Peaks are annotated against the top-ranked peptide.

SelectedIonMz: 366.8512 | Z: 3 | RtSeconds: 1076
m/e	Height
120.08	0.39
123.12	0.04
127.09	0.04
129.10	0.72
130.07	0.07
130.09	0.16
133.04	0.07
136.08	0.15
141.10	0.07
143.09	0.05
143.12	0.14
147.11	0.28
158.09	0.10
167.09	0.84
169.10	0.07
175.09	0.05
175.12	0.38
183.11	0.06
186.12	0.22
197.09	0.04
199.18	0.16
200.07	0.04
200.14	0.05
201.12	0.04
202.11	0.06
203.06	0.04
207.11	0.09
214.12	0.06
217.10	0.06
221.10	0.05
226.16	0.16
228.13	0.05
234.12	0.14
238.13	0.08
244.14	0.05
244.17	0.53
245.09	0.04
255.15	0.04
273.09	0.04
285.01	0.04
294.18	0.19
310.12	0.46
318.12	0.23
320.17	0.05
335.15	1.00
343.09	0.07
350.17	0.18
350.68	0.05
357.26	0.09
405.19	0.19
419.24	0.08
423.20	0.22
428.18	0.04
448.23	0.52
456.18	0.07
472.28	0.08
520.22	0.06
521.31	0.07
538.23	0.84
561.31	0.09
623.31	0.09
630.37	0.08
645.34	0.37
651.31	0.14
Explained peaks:
imm C(cam) 133.04
imm Y 136.08
y1-17 158.09
y1 175.12
y2-17 318.12
y2 335.15
y3 448.23
a5 623.31
b5 651.31
Sequence: REYTTIC(+57.02)R (prob. 85%)
Molecular formula: C45H75N15O15S
Explained intensity: 24%
Source protein: Interferon-inducible double-stranded RNA-dependent protein kinase activator A (PRKRA, O75569)
Species: Homo sapiens
Order not shown by the fragments: R1-T5

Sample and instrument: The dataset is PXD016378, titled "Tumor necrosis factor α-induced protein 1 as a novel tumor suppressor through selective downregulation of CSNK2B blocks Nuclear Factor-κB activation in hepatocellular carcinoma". Sample from Homo sapiens. Recorded for this sample: strain: MHCC97H; material: cells; genotype: overexpression of Myc-tagged TNFAIP1; treatment: anti-Myc co-immunoprecipitation; extract: anti-Myc pull-down, in-gel tryptic digest. The proteins underwent trypsin digestion. The peptide ions were fragmented by HCD; the mass spectrometer was Q Exactive HF-X.